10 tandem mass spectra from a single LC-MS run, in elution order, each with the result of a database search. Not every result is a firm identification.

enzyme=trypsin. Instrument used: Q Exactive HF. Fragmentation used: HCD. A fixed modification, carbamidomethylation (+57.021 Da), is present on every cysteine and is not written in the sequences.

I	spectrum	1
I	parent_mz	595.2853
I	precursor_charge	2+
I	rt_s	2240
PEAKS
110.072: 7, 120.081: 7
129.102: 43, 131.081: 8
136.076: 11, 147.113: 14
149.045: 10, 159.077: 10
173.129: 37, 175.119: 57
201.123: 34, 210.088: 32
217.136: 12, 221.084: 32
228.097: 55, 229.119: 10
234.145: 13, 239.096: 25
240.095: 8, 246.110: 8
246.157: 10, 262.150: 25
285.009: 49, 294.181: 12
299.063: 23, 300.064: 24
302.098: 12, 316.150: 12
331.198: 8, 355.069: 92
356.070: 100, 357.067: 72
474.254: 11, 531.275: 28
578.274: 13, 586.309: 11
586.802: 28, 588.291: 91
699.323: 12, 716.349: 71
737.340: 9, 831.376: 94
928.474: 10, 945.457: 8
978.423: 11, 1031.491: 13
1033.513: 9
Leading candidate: ASSLDQGGPMAR [secure]
Formula: C47H80N16O18S; Termini: one end was not made by the enzyme
What each peak is: a2 at 131.081; b2 at 159.077; y1 at 175.119; b3-18 at 228.097; b3 at 246.110; y2 at 246.157; int. SLD at 316.150; y4 at 474.254; y5 at 531.275; y6 at 588.291; y7-17 at 699.323; y7 at 716.349; y8 at 831.376; y10 at 1031.491

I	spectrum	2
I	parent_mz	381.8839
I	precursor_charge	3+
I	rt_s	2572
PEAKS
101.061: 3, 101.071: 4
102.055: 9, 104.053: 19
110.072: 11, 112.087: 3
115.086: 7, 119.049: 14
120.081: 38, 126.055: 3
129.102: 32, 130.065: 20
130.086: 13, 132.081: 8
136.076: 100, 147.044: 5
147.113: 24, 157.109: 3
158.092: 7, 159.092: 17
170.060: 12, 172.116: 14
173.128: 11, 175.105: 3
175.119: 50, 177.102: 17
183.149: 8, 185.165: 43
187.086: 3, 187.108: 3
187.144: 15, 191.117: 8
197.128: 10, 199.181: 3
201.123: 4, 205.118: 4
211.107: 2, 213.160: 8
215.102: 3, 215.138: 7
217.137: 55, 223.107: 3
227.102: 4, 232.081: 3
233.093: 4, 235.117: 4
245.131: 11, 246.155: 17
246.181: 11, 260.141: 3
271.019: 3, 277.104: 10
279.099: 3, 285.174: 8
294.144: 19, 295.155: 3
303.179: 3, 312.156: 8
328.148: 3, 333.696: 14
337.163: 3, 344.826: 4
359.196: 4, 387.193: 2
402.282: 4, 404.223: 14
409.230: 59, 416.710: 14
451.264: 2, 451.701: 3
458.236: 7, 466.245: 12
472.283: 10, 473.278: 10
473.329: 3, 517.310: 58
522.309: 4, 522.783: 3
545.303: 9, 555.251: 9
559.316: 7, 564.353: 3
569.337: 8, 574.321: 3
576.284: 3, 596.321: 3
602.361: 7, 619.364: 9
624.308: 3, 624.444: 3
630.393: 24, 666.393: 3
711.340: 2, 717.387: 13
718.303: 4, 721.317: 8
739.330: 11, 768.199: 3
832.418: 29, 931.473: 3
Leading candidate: no peptide assigned

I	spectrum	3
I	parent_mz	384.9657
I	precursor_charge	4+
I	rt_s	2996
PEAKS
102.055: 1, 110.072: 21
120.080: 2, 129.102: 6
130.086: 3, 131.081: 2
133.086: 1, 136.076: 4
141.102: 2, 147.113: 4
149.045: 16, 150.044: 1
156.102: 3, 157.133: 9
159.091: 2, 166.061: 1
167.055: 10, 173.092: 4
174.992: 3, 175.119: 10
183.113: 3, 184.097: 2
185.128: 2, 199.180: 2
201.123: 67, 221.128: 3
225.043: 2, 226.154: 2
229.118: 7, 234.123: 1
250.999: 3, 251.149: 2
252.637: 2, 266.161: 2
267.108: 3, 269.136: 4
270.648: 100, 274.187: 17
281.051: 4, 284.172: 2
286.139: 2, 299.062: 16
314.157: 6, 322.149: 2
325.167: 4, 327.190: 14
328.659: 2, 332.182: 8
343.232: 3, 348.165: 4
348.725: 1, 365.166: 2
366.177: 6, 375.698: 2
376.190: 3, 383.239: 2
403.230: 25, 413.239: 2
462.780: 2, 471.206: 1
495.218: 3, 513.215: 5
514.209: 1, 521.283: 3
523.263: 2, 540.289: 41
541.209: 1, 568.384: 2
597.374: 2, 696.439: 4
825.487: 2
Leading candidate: AIDNDKPSVTIVHK [probable]
Formula: C67H113N19O22; Termini: one end was not made by the enzyme
What each peak is: immonium H at 110.072; y1-18 at 129.102; y1-17 at 130.086; y1 at 147.113; a2 at 157.133; b2 at 185.128; y2-18 at 266.161; y2 at 284.172; y6^2 at 348.725; y3 at 383.239; y11^3 at 413.239; y5 at 597.374; y6 at 696.439

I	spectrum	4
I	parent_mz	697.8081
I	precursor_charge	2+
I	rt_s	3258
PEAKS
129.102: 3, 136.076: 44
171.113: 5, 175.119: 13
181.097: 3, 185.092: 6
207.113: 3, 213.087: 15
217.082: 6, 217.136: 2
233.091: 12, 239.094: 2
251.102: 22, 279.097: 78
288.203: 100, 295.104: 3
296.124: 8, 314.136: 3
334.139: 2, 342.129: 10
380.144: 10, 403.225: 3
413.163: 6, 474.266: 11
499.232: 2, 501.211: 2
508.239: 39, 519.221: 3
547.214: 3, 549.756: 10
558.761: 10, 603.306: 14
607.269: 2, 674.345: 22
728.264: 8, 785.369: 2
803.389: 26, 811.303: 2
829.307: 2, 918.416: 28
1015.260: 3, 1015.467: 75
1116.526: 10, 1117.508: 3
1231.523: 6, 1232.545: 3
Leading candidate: YDTPDEAEAD[+14.0157]VR [favoured]; alternatively YDTPDEAEADVR[+14.0157] [outside chance]
What each peak is under the best match: immonium Y at 136.076; y1 at 175.119; int. PD-28 at 185.092; int. PD at 213.087; int. DT at 217.082; a2 at 251.102; b2 at 279.097; int. DTP-18 at 296.124; int. DTP at 314.136; int. PDE at 342.129; b3 at 380.144; y3 at 403.225; int. PDEA at 413.163; y4 at 474.266; y9-18^2 at 499.232; y9^2 at 508.239; y10-18^2 at 549.756; y10^2 at 558.761; y5 at 603.306; y11-18^2 at 607.269; y6 at 674.345; y7-18 at 785.369; y7 at 803.389; y8 at 918.416; y9 at 1015.467; y10 at 1116.526

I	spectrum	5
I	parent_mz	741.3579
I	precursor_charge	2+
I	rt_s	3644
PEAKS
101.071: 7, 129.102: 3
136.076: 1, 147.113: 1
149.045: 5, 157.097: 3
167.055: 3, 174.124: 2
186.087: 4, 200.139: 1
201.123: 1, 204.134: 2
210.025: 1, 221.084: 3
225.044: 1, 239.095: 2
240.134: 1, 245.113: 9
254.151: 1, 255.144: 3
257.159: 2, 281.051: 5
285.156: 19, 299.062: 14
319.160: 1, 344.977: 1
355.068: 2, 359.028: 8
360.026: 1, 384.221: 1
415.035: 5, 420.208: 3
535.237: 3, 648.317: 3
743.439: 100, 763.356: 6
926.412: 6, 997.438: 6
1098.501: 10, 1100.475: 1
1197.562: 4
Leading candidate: no reliable match

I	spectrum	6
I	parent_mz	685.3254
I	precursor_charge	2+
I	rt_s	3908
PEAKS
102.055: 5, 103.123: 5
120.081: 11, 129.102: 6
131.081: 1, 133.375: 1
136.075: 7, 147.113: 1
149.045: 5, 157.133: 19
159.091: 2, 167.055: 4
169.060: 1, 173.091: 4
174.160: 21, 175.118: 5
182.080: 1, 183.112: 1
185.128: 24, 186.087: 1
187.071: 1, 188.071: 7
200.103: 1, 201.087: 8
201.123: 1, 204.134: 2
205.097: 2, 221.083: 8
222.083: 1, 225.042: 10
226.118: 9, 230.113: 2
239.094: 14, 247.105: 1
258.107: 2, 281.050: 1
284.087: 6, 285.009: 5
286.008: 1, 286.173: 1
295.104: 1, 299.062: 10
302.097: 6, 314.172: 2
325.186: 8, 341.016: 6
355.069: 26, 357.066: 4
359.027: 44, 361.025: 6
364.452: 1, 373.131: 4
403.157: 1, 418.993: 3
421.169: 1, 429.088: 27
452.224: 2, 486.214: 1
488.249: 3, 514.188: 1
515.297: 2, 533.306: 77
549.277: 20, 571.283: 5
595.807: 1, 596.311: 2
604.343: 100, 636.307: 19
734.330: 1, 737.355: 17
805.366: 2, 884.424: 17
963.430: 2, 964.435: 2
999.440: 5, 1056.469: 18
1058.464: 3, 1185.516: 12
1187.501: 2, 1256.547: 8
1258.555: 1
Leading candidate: unidentified

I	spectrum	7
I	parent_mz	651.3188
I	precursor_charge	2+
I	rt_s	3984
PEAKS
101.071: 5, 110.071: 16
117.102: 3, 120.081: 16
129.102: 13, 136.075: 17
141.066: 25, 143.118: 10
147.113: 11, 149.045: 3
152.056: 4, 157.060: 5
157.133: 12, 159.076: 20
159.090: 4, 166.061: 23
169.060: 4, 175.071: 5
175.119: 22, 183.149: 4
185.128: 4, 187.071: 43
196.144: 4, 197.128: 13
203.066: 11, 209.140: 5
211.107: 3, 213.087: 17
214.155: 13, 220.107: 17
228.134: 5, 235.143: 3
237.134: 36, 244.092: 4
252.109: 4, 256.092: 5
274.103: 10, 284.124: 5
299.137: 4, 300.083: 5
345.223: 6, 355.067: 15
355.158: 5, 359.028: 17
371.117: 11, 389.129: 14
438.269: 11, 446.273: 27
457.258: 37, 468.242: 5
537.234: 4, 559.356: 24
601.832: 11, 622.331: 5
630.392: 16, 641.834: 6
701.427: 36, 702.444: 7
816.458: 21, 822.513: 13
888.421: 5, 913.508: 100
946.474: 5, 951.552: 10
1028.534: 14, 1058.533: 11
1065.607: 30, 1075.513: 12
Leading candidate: no reliable match

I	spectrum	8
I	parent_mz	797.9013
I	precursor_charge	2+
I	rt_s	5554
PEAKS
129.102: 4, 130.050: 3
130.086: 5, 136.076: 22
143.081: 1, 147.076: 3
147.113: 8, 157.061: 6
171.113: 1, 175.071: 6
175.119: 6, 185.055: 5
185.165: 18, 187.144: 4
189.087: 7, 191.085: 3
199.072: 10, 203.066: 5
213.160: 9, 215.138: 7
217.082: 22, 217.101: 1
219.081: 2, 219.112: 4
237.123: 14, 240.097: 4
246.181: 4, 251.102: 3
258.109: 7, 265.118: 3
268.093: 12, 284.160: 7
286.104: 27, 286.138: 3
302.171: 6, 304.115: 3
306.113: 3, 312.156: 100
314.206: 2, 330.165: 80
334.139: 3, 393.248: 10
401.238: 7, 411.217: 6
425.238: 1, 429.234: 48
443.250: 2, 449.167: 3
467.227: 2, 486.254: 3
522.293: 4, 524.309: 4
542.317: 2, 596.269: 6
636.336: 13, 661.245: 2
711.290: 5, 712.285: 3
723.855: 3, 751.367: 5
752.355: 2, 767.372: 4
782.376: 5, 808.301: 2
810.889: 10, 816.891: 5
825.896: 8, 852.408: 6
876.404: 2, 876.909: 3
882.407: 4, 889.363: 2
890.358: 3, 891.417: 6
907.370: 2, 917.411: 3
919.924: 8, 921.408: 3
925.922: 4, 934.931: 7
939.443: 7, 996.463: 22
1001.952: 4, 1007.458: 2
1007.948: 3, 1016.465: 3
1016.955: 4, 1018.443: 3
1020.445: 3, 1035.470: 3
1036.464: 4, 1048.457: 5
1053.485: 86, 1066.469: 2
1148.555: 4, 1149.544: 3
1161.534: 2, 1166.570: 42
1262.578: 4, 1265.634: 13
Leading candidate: no reliable match

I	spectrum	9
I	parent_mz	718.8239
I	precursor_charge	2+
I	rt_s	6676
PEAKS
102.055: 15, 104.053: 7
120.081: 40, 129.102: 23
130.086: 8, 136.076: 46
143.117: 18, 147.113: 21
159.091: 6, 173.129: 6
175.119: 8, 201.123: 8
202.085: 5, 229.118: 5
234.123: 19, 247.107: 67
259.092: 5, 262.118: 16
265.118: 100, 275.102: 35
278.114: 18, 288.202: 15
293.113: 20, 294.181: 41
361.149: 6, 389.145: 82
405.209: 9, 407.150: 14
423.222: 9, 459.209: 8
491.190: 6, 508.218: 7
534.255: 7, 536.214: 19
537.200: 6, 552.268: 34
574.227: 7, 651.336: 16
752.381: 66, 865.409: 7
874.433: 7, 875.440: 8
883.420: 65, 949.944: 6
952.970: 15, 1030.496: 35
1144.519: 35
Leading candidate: unidentified

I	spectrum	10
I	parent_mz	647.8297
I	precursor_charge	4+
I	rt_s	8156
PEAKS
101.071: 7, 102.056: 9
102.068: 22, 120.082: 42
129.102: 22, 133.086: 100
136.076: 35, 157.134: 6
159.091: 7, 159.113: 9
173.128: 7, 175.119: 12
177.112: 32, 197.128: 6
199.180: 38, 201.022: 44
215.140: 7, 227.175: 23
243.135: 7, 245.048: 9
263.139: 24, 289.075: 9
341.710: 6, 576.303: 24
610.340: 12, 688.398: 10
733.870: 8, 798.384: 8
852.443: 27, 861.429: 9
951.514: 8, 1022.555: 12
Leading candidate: ILTTAYSEIEDTVEAVNQGQIHR via the M+1 peak [probable]
Formula: C111H179N31O40
What each peak is: immonium Q at 101.071; immonium E at 102.056; immonium Y at 136.076; y1 at 175.119; a2 at 199.180; b2 at 227.175; y10^2 at 576.303; y5 at 610.340; y13^2 at 733.870; y14^2 at 798.384; y7 at 852.443; b8-18 at 861.429; y8 at 951.514; y9 at 1022.555